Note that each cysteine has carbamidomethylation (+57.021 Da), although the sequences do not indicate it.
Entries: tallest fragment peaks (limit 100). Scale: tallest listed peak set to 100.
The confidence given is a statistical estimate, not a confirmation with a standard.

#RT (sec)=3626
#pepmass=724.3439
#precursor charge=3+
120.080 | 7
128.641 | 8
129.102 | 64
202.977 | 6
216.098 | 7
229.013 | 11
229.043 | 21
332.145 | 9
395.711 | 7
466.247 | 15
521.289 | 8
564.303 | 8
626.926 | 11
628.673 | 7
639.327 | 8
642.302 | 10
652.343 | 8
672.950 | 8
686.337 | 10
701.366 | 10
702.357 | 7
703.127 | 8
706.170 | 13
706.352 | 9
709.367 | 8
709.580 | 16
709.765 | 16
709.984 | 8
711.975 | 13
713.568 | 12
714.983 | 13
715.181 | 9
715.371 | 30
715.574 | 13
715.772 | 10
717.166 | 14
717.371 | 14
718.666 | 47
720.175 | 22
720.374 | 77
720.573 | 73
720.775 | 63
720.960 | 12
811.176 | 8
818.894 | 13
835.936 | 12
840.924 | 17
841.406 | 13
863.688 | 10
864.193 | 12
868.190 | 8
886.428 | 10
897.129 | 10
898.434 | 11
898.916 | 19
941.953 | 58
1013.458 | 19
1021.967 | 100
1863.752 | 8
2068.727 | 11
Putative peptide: KCSDFTEEICRRVKDLD
How sure: strong
Mods: only the fixed ones | Chemical formula: C89H147N27O32S2 | Precursor error: -2.2 ppm | Bonds covered: 5 of 16 | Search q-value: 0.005 | From protein: Isocitrate dehydrogenase [NAD] subunit alpha, mitochondrial (IDH3A, P50213) | Protein's organism: Homo sapiens | Measured neutral mass: 2170.010 Da | Residues the ladder does not order: F5-E7, E8-D17
Annotated peaks: 120.080 immonium F | 652.343 y10 2+ | 718.666 precursor-NH3 3+ | 840.924 y13 2+ | 898.434 y14 2+ | 941.953 y15 2+ | 1013.458 y16-NH3 2+ | 1021.967 y16 2+

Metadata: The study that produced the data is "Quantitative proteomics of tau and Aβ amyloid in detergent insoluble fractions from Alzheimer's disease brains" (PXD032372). The sample under study is from Homo sapiens. The sample: material: frontal cortex; clinical group: Alzheimer's disease. Cleavage enzyme: Lys-N. Spectra were recorded on Orbitrap Eclipse using HCD fragmentation.